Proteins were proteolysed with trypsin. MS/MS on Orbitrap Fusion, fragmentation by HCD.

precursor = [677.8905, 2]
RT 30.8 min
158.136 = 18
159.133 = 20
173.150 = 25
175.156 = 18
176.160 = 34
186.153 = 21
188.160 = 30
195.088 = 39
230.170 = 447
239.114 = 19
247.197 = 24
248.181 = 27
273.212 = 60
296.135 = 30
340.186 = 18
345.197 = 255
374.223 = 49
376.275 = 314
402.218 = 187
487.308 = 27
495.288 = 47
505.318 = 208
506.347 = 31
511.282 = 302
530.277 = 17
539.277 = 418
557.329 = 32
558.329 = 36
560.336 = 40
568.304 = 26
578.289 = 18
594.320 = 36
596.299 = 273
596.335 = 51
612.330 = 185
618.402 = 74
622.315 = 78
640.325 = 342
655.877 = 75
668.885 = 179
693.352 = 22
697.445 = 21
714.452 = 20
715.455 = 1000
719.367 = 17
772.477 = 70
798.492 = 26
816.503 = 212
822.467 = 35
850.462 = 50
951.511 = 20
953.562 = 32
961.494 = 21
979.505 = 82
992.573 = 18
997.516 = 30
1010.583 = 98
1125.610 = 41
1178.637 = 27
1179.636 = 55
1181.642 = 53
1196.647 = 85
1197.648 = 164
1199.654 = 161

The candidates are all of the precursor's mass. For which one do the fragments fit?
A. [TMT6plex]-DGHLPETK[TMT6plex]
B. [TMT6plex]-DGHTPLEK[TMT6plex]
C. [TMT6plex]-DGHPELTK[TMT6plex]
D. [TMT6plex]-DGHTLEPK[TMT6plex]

B. The b and y ions that match come to 8 for A, 13 for B, 8 for C and 10 for D.

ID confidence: almost certain, 99%
Marked peaks: 376.275 y(1)+; 505.318 y(2)+; 618.402 y(3)+; 715.455 y(4)+; 816.503 y(5)+; 953.562 y(6)+; 1010.583 y(7)+; 345.197 b(1)+; 402.218 b(2)+; 539.277 b(3)+; 640.325 b(4)+; 850.462 b(6)+; 979.505 b(7)+; 487.308 y(2)-H2O+; 697.445 y(4)-H2O+; 798.492 y(5)-H2O+; 992.573 y(7)-H2O+; 622.315 b(4)-H2O+; 719.367 b(5)-H2O+; 961.494 b(7)-H2O+; 374.223 a(2)+; 511.282 a(3)+; 612.330 a(4)+; 822.467 a(6)+; 951.511 a(7)+; 668.885 parent-H2O++; 195.088 int GH; 239.114 int HT; 296.135 int GHT; 340.186 int PLE; 230.170 tag ion